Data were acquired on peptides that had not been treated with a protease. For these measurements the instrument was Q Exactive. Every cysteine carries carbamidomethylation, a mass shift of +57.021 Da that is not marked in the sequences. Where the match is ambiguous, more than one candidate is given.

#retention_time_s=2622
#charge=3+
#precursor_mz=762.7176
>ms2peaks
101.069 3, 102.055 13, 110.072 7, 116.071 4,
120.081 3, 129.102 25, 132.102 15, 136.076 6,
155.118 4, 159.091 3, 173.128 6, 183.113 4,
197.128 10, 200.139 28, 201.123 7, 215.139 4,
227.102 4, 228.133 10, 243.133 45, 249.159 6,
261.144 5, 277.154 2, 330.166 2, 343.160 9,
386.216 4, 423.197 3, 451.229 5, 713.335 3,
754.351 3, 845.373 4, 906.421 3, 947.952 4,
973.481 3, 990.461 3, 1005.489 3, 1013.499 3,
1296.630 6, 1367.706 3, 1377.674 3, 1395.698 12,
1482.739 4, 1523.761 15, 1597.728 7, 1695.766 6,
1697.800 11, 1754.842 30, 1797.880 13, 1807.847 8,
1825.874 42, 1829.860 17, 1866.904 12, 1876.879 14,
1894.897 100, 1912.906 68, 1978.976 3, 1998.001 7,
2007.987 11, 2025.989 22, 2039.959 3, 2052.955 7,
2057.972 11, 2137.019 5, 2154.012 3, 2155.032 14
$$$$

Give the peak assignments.
1894.897 -> b19-H2O, 1912.906 -> b19, 243.133 -> y2-H2O, 1825.874 -> b18, 1754.842 -> b17, 200.139 -> b2, 2025.989 -> b20, 132.102 -> y1, 2155.032 -> b21, 102.055 -> imm(E), 1797.880 -> a18, 1395.698 -> b12, 2007.987 -> b20-H2O, 1998.001 -> a20, 110.072 -> imm(H), 201.123 -> int SL, 1296.630 -> b11, 173.128 -> int SL-CO, 261.144 -> y2, 2137.019 -> b21-H2O, 183.113 -> b2-NH3, 845.373 -> b7, 1482.739 -> b13, 386.216 -> b3, 947.952 -> b19-H2O²⁺, 1367.706 -> a12, 1013.499 -> b20²⁺, 159.091 -> imm(W), 1377.674 -> b12-H2O, 330.166 -> int SLE

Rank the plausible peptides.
{"AKWNTEDKVSHVSTGGGASLEL": "high"}